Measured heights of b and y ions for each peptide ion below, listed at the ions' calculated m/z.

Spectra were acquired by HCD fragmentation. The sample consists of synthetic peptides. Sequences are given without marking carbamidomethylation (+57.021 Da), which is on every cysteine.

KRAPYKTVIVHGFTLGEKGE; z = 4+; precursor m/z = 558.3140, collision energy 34
-----
• 148.060 : 100 (y1+)
• 205.082 : 33 (y2+)
• 227.150 : 3 (b4++)
• 285.203 : 6 (b2+)
• 308.682 : 9 (b5++)
• 333.177 : 45 (y3+)
• 356.240 : 6 (b3+)
• 372.729 : 88 (b6++)
• 423.253 : 30 (b7++)
• 431.931 : 30 (b11+++)
• 450.938 : 55 (b12+++)
• 462.219 : 12 (y4+)
• 472.787 : 24 (b8++)
• 499.961 : 15 (b13+++)
• 519.241 : 52 (y5+)
• 529.329 : 21 (b9++)
• 533.644 : 15 (b14+++)
• 537.764 : 30 (y10++)
• 571.338 : 12 (b15+++)
• 578.864 : 36 (b10++)
• 590.346 : 3 (b16+++)
• 616.357 : 45 (b5+)
• 632.325 : 27 (y6+)
• 643.841 : 15 (y12++)
• 647.393 : 15 (b11++)
• 649.351 : 3 (y18+++)
• 675.904 : 15 (b12++)
• 693.375 : 12 (y13++)
• 733.373 : 24 (y7+)
• 743.899 : 12 (y14++)
• 744.452 : 27 (b6+)
• 749.438 : 9 (b13++)
• 799.962 : 9 (b14++)
• 880.441 : 18 (y8+)
• 885.015 : 9 (b16++)
• 937.463 : 15 (y9+)
• 949.536 : 3 (b17++)
• 1074.521 : 6 (y10+)
-----

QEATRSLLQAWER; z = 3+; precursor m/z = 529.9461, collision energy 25
-----
• 175.119 : 12 (y1+)
• 245.624 : 6 (y3++)
• 258.108 : 12 (b2+)
• 281.143 : 7 (y4++)
• 304.162 : 11 (y2+)
• 345.172 : 9 (y5++)
• 393.709 : 6 (b7++)
• 401.714 : 9 (y6++)
• 450.251 : 5 (b8++)
• 490.241 : 48 (y3+)
• 514.280 : 4 (b9++)
• 549.799 : 3 (b10++)
• 561.278 : 100 (y4+)
• 579.823 : 6 (y9++)
• 630.346 : 18 (y10++)
• 665.865 : 100 (y11++)
• 689.337 : 85 (y5+)
• 730.386 : 26 (y12++)
• 786.410 : 18 (b7+)
• 802.421 : 21 (y6+)
• 899.495 : 6 (b8+)
-----

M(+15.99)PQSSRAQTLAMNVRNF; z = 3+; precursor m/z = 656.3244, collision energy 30
-----
• 166.086 : 48 (y1+)
• 245.095 : 20 (b2+)
• 280.129 : 8 (y2+)
• 373.154 : 20 (b3+)
• 436.230 : 12 (y3+)
• 451.711 : 18 (b8++)
• 502.235 : 30 (b9++)
• 535.299 : 15 (y4+)
• 558.777 : 15 (b10++)
• 594.296 : 25 (b11++)
• 649.342 : 65 (y5+)
• 754.394 : 25 (y13++)
• 780.382 : 80 (y6+)
• 797.910 : 100 (y14++)
• 844.422 : 10 (b15++)
• 851.419 : 85 (y7+)
• 861.939 : 90 (y15++)
• 910.465 : 83 (y16++)
• 964.503 : 20 (y8+)
• 1003.463 : 8 (b9+)
• 1065.551 : 18 (y9+)
-----

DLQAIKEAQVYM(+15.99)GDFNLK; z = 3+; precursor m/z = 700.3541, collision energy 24
-----
• 147.113 : 10 (y1+)
• 229.118 : 38 (b2+)
• 260.197 : 7 (y2+)
• 357.177 : 31 (b3+)
• 374.240 : 7 (y3+)
• 420.700 : 21 (y7++)
• 428.214 : 41 (b4+)
• 435.240 : 10 (b8++)
• 499.269 : 38 (b9++)
• 502.231 : 90 (y8++)
• 521.308 : 17 (y4+)
• 541.298 : 28 (b5+)
• 548.803 : 38 (b10++)
• 551.766 : 24 (y9++)
• 615.795 : 7 (y10++)
• 630.335 : 14 (b11++)
• 636.335 : 7 (y5+)
• 693.357 : 97 (y6+)
• 703.853 : 7 (b12++)
• 779.882 : 38 (y13++)
• 798.436 : 10 (b7+)
• 836.424 : 41 (y14++)
• 840.392 : 90 (y7+)
• 869.473 : 24 (b8+)
• 871.943 : 97 (y15++)
• 935.972 : 55 (y16++)
• 976.975 : 7 (b17++)
• 997.531 : 69 (b9+)
• 1003.455 : 100 (y8+)
• 1096.600 : 38 (b10+)
• 1102.524 : 24 (y9+)
-----

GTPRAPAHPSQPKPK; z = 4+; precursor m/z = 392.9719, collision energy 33
-----
• 147.113 : 16 (y1+)
• 159.076 : 28 (b2+)
• 235.160 : 4 (y4++)
• 244.166 : 100 (y2+)
• 261.157 : 3 (y7+++)
• 306.843 : 3 (y8+++)
• 372.261 : 6 (y3+)
• 391.232 : 46 (y7++)
• 394.712 : 7 (b8++)
• 412.230 : 3 (b4+)
• 459.761 : 4 (y8++)
• 469.313 : 45 (y4+)
• 470.937 : 29 (y13+++)
• 483.267 : 6 (b5+)
• 486.754 : 4 (b10++)
• 495.280 : 6 (y9++)
• 543.806 : 1 (y10++)
• 550.783 : 3 (b11++)
• 597.372 : 4 (y5+)
• 651.357 : 35 (b7+)
• 684.404 : 37 (y6+)
• 781.457 : 35 (y7+)
• 788.416 : 12 (b8+)
-----

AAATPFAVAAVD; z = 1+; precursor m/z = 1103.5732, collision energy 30
-----
• 143.081 : 12 (b2+)
• 214.119 : 37 (b3+)
• 315.166 : 42 (b4+)
• 559.287 : 58 (b6+)
• 630.325 : 73 (b7+)
• 729.393 : 100 (b8+)
• 789.414 : 38 (y8+)
• 800.430 : 75 (b9+)
• 871.467 : 41 (b10+)
-----

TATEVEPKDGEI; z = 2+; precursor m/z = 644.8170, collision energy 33
-----
• 132.102 : 15 (y1+)
• 173.092 : 41 (b2+)
• 274.140 : 10 (b3+)
• 403.182 : 10 (b4+)
• 502.251 : 4 (b5+)
• 561.288 : 8 (y5+)
• 658.341 : 100 (y6+)
• 787.383 : 24 (y7+)
• 886.452 : 27 (y8+)
• 1015.494 : 7 (y9+)
• 1116.542 : 9 (y10+)
-----

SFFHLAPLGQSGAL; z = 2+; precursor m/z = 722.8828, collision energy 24
-----
• 132.102 : 13 (y1+)
• 203.139 : 20 (y2+)
• 235.108 : 3 (b2+)
• 260.160 : 9 (y3+)
• 347.193 : 28 (y4+)
• 400.708 : 2 (b7++)
• 457.250 : 4 (b8++)
• 475.251 : 5 (y5+)
• 485.761 : 3 (b9++)
• 519.235 : 6 (b4+)
• 532.273 : 16 (y6+)
• 549.790 : 32 (b10++)
• 593.306 : 22 (b11++)
• 605.833 : 1 (y12++)
• 621.817 : 49 (b12++)
• 632.319 : 18 (b5+)
• 645.357 : 2 (y7+)
• 657.336 : 89 (b13++)
• 703.356 : 100 (b6+)
• 742.409 : 69 (y8+)
• 800.409 : 3 (b7+)
• 813.446 : 5 (y9+)
• 913.493 : 27 (b8+)
• 970.515 : 11 (b9+)
• 1063.589 : 1 (y11+)
• 1098.573 : 33 (b10+)
• 1185.605 : 14 (b11+)
• 1210.658 : 2 (y12+)
• 1242.627 : 11 (b12+)
• 1313.664 : 7 (b13+)
-----

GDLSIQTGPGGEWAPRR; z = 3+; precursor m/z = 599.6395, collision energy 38
-----
• 173.056 : 12 (b2+)
• 175.119 : 49 (y1+)
• 286.140 : 22 (b3+)
• 343.198 : 17 (y5++)
• 373.172 : 24 (b4+)
• 428.273 : 14 (y3+)
• 436.230 : 6 (y7++)
• 464.741 : 10 (y8++)
• 486.256 : 1 (b5+)
• 499.310 : 7 (y4+)
• 513.267 : 48 (y9++)
• 541.778 : 82 (y10++)
• 592.302 : 100 (y11++)
• 656.331 : 70 (y12++)
• 685.389 : 14 (y5+)
• 712.873 : 41 (y13++)
• 715.362 : 2 (b7+)
• 756.389 : 54 (y14++)
• 772.384 : 3 (b8+)
• 812.931 : 5 (y15++)
• 814.432 : 2 (y6+)
• 869.436 : 7 (b9+)
• 871.453 : 2 (y7+)
• 926.458 : 5 (b10+)
• 928.475 : 5 (y8+)
• 983.479 : 2 (b11+)
• 1025.528 : 7 (y9+)
• 1082.549 : 8 (y10+)
• 1183.597 : 5 (y11+)
-----